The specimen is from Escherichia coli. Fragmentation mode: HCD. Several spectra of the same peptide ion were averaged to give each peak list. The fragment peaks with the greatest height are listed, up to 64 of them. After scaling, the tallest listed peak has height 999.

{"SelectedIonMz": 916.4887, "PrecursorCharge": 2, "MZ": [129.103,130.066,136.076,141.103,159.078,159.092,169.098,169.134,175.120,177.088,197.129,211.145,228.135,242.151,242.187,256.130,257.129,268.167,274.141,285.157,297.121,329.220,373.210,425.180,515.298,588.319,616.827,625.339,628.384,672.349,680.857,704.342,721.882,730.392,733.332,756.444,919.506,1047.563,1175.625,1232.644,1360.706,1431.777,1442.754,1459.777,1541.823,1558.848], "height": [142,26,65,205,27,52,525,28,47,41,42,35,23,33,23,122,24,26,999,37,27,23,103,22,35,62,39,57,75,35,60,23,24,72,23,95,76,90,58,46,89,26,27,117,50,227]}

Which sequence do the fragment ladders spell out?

The neutral mass of the precursor (m/z 916.4887, 2+) is 1830.963 Da.

Stepping through the y ions from the C-terminus, beginning from water plus a proton (19.018):
y2 177.088: +158.070 = a gap that fits A + S, or G + T (order open)
y3 274.141: +97.053 = P
y4 373.210: +99.069 = V
The whole peptide (MH+) lies 1458.76 above the last y ion, matching unidentified residues

With a proton (1.007) as the starting point, the b ladder from the N-terminus reads:
b2 242.187: +241.180 = a gap that fits K + L/I (order open)
b3 329.220: +87.033 = S
b4 515.298: +186.078 = W
b5 628.384: +113.086 = L/I
b6 756.444: +128.060 = Q
b7 919.506: +163.062 = Y
b8 1047.563: +128.057 = Q
b9 1175.625: +128.062 = Q
b10 1232.644: +57.019 = G
b11 1360.706: +128.062 = Q
b12 1459.777: +99.071 = V
b13 1558.848: +99.071 = V
From the final b ion to the full peptide (MH+, water subtracted): 255.11 = unidentified residues

Putting the steps together: <gap 241.180>SWLQYQQGQVVP<gap 158.070>. This is not a full sequence. L is written for L/I.

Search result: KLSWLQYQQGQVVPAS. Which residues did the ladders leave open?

The gap of 241.180 is KL, calculated 241.179.
The gap of 158.070 is AS, calculated 158.069.
Total: 1830.963 Da calculated, 1830.963 Da from the precursor.

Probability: 99%
Fragment matches: y3 at 274.14, internal-PA at 169.10, b13 at 1558.85, internal-PA-CO at 141.10, y3-H2O at 256.13, b12 at 1459.78, y4 at 373.21, b6 at 756.44, b8 at 1047.56, b11 at 1360.71, b7 at 919.51, b5 at 628.38, b12^2 at 730.39, imm(Y) at 136.08, b9^2 at 588.32, b11^2 at 680.86, b9 at 1175.63, imm(W) at 159.09, b13-NH3 at 1541.82, b10 at 1232.64, internal-VP at 197.13, y2 at 177.09, b10^2 at 616.83, internal-GQV at 285.16, b11-NH3^2 at 672.35, b4 at 515.30, internal-LQ at 242.15, internal-VP-CO at 169.13, y2-H2O at 159.08, b12-NH3 at 1442.75, a12 at 1431.78, internal-VPA at 268.17, internal-QQ at 257.13, b12-NH3^2 at 721.88, b3 at 329.22, internal-QV at 228.14, b2 at 242.19